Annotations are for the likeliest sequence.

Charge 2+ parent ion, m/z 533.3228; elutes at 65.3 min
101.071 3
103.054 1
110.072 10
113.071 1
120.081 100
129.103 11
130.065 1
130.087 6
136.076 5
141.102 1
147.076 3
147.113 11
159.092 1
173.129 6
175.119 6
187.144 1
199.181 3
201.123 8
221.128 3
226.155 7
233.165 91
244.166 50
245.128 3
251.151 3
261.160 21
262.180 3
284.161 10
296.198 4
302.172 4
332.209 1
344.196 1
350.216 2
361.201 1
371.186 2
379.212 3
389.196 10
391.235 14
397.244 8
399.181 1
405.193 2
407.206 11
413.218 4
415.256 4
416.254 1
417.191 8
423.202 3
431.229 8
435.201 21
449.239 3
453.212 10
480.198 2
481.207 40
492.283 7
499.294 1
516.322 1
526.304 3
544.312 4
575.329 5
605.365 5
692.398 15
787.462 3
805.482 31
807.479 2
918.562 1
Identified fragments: y1 +K at 147.113, y2 +P at 244.166, y3 +F at 391.235, y4 +T at 492.283, y5 +L at 605.365, y6 +S at 692.398, y7 +L at 805.482, y8 +I at 918.562, b2 +FI at 261.160, y1-H2O at 129.103, y1-NH3 at 130.087, y2-H2O at 226.155, a2 at 233.165, int(LS-CO) at 173.129, int(LS) at 201.123, int(FP) at 245.128, int(SLT-H2O) at 284.161, int(SLT) at 302.172, int(LSLT) at 415.256, int(SLTF) at 449.239, Imm-F at 120.081
Best match: FILSLTFPK, 0.99
Monoisotopic mass: 1064.6270 Da
Precursor error: +3.8 ppm
Share of listed intensity explained: 66%
Bond coverage: 8 of 8
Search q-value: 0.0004

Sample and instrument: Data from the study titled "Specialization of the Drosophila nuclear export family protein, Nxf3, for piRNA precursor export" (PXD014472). The sample originates from Drosophila melanogaster. Ovaries from about 100 w1118 flies lysed in RIPA buffer, Nxf3 immunoprecipitated with an antibody on protein A/G magnetic beads, trypsin-digested on beads, analysed on a Q Exactive HF and searched with SequestHT in Proteome Discoverer 2.2. The protease here was trypsin. MS/MS on Q Exactive HF, fragmentation by HCD.